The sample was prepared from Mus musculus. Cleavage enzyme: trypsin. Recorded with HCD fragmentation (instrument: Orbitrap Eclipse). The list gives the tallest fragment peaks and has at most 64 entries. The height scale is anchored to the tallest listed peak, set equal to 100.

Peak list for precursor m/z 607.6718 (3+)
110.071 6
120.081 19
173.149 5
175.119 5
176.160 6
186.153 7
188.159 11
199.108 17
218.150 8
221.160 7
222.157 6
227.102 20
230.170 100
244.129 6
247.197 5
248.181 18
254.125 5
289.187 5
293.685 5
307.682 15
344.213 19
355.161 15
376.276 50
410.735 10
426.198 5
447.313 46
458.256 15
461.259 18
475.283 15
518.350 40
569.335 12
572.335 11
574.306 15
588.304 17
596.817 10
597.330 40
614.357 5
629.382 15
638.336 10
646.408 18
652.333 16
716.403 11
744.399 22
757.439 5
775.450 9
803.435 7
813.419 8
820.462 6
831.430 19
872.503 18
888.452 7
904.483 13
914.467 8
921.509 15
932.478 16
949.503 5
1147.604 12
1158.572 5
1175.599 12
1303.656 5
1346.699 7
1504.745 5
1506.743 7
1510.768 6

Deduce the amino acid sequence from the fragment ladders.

Converting the precursor at m/z 607.6718 (3+) to neutral mass gives 1819.994 Da.

y series, C-terminal end first, starting from the mass of water plus a proton (19.018):
y1 376.276: +357.258 = K(+229.16)
y2 447.313: +71.037 = A
y3 518.350: +71.037 = A
y4 646.408: +128.058 = Q
y5 775.450: +129.042 = E
y6 872.503: +97.053 = P
Step from the last y ion to MH+: 948.50 = an unresolved gap

Stepping through the b ions from the N-terminus, beginning from a proton (1.007):
b1 344.213: +343.206 = N with the terminal +229.16
b2 458.256: +114.043 = N
b3 614.357: +156.101 = R
b 949.503: +335.146 = an unresolved gap
b 1175.599: +226.096 = maybe E + P; order not shown
b 1303.656: +128.057 = Q
(MH+ - H2O) less the final b ion: 499.33 = an unresolved gap

Partial sequence: (tmt)-NNR[335.146]PEQAAK(tmt).

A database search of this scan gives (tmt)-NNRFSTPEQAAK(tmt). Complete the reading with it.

335.146 = FST (calculated 335.148)
Calculated mass 1819.995 Da; observed 1819.994 Da.

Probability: 99%
Explained peaks: y1 = 376.28, y2 = 447.31, y3 = 518.35, y4 = 646.41, y5 = 775.45, y6 = 872.50, b1 = 344.21, b2 = 458.26, b3 = 614.36, b3^2 = 307.68, b6 = 949.50, b8 = 1175.60, b8^2 = 588.30, b9 = 1303.66, b9^2 = 652.33, y4-17 = 629.38, y5-18 = 757.44, b3-17 = 597.33, b4-17 = 744.40, b5-17 = 831.43, b6-17 = 932.48, b8-17 = 1158.57, a6 = 921.51, a8 = 1147.60, int TP = 199.11, int PE = 227.10, int PEQ = 355.16, int PEQA = 426.20, immonium F = 120.08, whole tag = 230.17